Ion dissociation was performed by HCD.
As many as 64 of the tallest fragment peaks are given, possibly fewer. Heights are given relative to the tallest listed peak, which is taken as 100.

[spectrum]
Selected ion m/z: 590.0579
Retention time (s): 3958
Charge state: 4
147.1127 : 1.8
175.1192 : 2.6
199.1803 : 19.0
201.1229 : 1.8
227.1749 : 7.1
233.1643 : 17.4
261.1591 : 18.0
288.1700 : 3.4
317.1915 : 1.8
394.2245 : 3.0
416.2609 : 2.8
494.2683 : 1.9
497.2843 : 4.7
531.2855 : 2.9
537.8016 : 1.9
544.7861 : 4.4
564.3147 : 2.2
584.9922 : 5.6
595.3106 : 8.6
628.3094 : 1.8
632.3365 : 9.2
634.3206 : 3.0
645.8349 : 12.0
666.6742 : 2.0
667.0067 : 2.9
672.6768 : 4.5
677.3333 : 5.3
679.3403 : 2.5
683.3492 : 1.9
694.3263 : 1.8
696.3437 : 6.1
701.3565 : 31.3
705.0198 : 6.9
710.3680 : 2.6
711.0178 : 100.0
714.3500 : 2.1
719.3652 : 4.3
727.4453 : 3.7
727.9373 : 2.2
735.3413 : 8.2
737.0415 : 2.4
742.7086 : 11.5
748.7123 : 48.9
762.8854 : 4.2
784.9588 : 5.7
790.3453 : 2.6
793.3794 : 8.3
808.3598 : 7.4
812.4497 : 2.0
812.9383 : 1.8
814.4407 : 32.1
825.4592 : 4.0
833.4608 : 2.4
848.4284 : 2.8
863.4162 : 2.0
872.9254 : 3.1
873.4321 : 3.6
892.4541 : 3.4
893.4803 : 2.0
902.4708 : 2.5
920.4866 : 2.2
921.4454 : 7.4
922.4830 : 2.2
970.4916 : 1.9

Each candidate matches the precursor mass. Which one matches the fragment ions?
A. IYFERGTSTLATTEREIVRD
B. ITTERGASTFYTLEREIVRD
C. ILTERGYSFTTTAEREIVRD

Chosen: C (ILTERGYSFTTTAEREIVRD).

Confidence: near certain, 99%
Explained peaks:
199.1803  a2
227.1749  b2
394.2245  y6^2
494.2683  y8^2
544.7861  y9^2
595.3106  y10^2
634.3206  y16^3
645.8349  y11^2
677.3333  y17^3
710.3680  y12-H2O^2
711.0178  y18^3
719.3652  y12^2
748.7123  y19^3
762.8854  y13^2
872.9254  y15^2
873.4321  y15^2 iso1
902.4708  b8-H2O
920.4866  b8
970.4916  y8-NH3